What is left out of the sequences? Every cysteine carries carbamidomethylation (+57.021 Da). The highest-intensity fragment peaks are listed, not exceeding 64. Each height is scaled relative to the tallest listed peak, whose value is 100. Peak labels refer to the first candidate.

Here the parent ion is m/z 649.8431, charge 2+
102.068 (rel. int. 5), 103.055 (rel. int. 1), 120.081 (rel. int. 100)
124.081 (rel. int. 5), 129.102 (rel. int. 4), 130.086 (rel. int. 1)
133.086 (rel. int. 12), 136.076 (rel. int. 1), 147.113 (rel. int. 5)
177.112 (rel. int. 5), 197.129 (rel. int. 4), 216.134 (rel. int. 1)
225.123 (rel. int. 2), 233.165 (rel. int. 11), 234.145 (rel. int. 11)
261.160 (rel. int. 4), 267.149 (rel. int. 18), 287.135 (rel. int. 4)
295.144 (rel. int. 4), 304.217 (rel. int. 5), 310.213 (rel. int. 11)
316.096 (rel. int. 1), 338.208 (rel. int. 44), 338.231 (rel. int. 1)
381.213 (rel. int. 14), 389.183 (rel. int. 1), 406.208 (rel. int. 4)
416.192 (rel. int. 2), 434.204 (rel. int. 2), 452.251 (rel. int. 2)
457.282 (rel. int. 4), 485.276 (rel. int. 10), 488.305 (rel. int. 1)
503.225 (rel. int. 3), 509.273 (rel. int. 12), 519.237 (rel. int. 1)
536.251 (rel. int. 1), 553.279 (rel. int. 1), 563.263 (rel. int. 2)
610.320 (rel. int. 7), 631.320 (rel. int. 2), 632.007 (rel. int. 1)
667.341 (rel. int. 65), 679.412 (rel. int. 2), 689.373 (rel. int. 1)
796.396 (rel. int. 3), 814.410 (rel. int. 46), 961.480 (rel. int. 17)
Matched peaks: 147.113 y1 | 234.145 y2 | 381.213 y3 | 452.251 y4 | 509.273 y5 | 610.320 y6 | 667.341 y7 | 814.410 y8 | 961.480 y9 | 225.123 b2 | 338.208 b3 | 485.276 b4 | 129.102 y1-H2O | 130.086 y1-NH3 | 216.134 y2-H2O | 796.396 y8-H2O | 197.129 a2 | 310.213 a3 | 457.282 a4 | 233.165 int IF-CO | 261.160 int IF | 267.149 int FF-CO | 287.135 int GTGA | 295.144 int FF | 120.081 imm F
Sequence: [-17.0265]-QIIFFGTGAFSK (confident, 99%)
Modified residues: cyclisation to pyroglutamate on the N-terminus
Theoretical neutral mass: 1297.6707 Da
Mass error: +0.7 ppm
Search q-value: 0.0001
Protein match: Sll0497 protein (sll0497, Q55492)
Taxon: Synechocystis sp.
Precursor neutral mass: 1297.672 Da
Order not fixed by the main ion series: Q1-I2

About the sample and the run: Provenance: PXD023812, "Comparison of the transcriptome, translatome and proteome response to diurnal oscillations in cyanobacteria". The material is from Synechocystis sp. PCC 6803 substr. GT-I. Sample details: strain: PCC 6803 substrain GT-I; material: cells; medium: BG-11; setting: turbidostat photobioreactor, artificial day-night light regime, 7% CO2. Proteins were proteolysed with trypsin. Measured on Q Exactive HF (HCD).